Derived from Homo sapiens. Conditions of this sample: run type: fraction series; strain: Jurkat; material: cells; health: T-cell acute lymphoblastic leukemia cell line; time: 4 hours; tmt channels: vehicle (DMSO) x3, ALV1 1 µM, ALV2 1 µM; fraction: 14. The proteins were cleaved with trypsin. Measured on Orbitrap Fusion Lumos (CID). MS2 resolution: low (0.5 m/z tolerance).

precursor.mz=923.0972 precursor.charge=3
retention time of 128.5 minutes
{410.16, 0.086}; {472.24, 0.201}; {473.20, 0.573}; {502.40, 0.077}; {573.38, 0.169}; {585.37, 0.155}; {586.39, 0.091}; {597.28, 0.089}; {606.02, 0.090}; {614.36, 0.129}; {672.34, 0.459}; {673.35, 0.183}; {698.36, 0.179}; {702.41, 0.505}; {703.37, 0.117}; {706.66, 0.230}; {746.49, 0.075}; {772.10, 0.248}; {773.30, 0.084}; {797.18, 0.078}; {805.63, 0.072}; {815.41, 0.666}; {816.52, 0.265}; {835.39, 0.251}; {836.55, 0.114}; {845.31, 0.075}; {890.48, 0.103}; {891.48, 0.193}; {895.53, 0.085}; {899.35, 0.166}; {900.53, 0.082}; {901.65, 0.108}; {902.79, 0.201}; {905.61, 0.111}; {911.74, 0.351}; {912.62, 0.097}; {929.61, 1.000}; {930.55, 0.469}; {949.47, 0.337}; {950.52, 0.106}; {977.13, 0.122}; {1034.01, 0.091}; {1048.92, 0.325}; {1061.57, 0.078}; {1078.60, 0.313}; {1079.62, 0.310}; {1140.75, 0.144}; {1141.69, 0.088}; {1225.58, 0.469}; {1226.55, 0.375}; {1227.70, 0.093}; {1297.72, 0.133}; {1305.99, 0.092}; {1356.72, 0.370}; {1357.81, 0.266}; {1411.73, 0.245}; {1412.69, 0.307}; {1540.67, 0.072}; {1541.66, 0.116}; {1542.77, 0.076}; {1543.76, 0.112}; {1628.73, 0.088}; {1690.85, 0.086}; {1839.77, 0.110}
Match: (+229.16)-GAGSAELNPNSEWFENYSLC(+57.02)HR [secure]
Molecular formula: C117[13C]4H176N33[15N]O39S | Theoretical neutral mass: 2766.2659 Da | Precursor error: +1.4 ppm | Intensity explained: 65% | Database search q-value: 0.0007 | Neutral mass: 2766.270 Da | Stretches of unproven order: G1-S4, P9-N10, C20-R22
Assignments:
{410.16, 0.086} [?]; {472.24, 0.201} [y3]; {473.20, 0.573} [?]; {502.40, 0.077} [b4]; {573.38, 0.169} [b5]; {585.37, 0.155} [y4]; {586.39, 0.091} [?]; {597.28, 0.089} [?]; {606.02, 0.090} [?]; {614.36, 0.129} [b11++]; {672.34, 0.459} [y5]; {673.35, 0.183} [y5 isotope]; {698.36, 0.179} [?]; {702.41, 0.505} [b6]; {703.37, 0.117} [b6 isotope]; {706.66, 0.230} [?]; {746.49, 0.075} [?]; {772.10, 0.248} [b13++]; {773.30, 0.084} [?]; {797.18, 0.078} [?]; {805.63, 0.072} [y12-H2O++]; {815.41, 0.666} [b7]; {816.52, 0.265} [b7 isotope]; {835.39, 0.251} [y6]; {836.55, 0.114} [y6 isotope]; {845.31, 0.075} [b14++]; {890.48, 0.103} [?]; {891.48, 0.193} [?]; {895.53, 0.085} [?]; {899.35, 0.166} [?]; {900.53, 0.082} [?]; {901.65, 0.108} [?]; {902.79, 0.201} [?]; {905.61, 0.111} [?]; {911.74, 0.351} [?]; {912.62, 0.097} [?]; {929.61, 1.000} [b8]; {930.55, 0.469} [b8 isotope]; {949.47, 0.337} [y7]; {950.52, 0.106} [y7 isotope]; {977.13, 0.122} [y15++]; {1034.01, 0.091} [?]; {1048.92, 0.325} [b17++]; {1061.57, 0.078} [y8-NH3]; {1078.60, 0.313} [y8]; {1079.62, 0.310} [?]; {1140.75, 0.144} [b10]; {1141.69, 0.088} [b10 isotope]; {1225.58, 0.469} [y9]; {1226.55, 0.375} [y9 isotope]; {1227.70, 0.093} [?]; {1297.72, 0.133} [?]; {1305.99, 0.092} [?]; {1356.72, 0.370} [b12]; {1357.81, 0.266} [b12 isotope]; {1411.73, 0.245} [y10]; {1412.69, 0.307} [?]; {1540.67, 0.072} [y11]; {1541.66, 0.116} [?]; {1542.77, 0.076} [b13]; {1543.76, 0.112} [?]; {1628.73, 0.088} [?]; {1690.85, 0.086} [?]; {1839.77, 0.110} [?]